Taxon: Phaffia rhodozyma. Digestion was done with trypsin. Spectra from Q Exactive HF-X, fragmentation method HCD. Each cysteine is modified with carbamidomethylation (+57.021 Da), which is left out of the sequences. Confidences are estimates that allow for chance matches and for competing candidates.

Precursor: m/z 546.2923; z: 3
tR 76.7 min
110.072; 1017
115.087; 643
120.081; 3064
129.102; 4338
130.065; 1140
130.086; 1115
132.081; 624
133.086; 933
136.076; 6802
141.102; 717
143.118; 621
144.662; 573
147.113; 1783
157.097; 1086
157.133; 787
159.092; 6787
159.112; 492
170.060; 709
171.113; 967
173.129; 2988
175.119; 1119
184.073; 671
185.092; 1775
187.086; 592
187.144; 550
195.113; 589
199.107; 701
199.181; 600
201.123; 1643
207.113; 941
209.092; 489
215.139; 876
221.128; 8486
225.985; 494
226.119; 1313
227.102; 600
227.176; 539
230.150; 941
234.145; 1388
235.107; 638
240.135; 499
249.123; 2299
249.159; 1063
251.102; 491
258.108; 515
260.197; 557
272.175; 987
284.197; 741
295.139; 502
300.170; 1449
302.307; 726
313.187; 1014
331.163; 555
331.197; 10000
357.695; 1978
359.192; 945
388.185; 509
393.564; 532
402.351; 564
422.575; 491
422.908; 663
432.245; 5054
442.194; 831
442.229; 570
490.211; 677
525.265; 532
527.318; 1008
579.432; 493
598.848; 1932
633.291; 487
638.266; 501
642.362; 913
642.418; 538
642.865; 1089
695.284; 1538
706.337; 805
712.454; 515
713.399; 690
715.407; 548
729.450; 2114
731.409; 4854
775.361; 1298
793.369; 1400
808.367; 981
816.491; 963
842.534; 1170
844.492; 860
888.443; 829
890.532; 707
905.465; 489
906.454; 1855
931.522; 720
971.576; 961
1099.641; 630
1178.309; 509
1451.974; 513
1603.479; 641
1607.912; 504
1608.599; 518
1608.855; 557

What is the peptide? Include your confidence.
TKEPSYSLWLTPSK, probability 99%

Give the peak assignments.
* 129.102 = y1-H2O
* 130.086 = y1-NH3
* 136.076 = Imm-Y
* 147.113 = y1
* 157.097 = y3-H2O++
* 159.092 = Imm-W
* 171.113 = int(TP-CO)
* 173.129 = int(SL-CO)
* 185.092 = int(PS)
* 187.144 = int(LT-CO)
* 199.107 = int(TP)
* 201.123 = int(SL)
* 209.092 = int(EP-H2O)
* 215.139 = int(LT)
* 227.102 = int(EP)
* 230.150 = b2
* 234.145 = y2
* 251.102 = int(SY)
* 272.175 = int(LW-CO)
* 300.170 = int(LW)
* 313.187 = y3-H2O
* 331.197 = y3
* 357.695 = y6-NH3++
* 359.192 = b3
* 388.185 = b7-H2O++
* 432.245 = y4
* 442.229 = int(KEPS)
* 525.265 = b5-H2O
* 527.318 = y5-H2O
* 706.337 = b6
* 713.399 = y6-H2O
* 731.409 = y6
* 775.361 = b7-H2O
* 793.369 = b7
* 844.492 = y7
* 888.443 = b8-H2O
* 906.454 = b8
* 931.522 = y8

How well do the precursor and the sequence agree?
The theoretical value, m/z 546.2909, yields a relative error of +2.6 ppm.

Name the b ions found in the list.
b2, b3, b6, b7 and b8.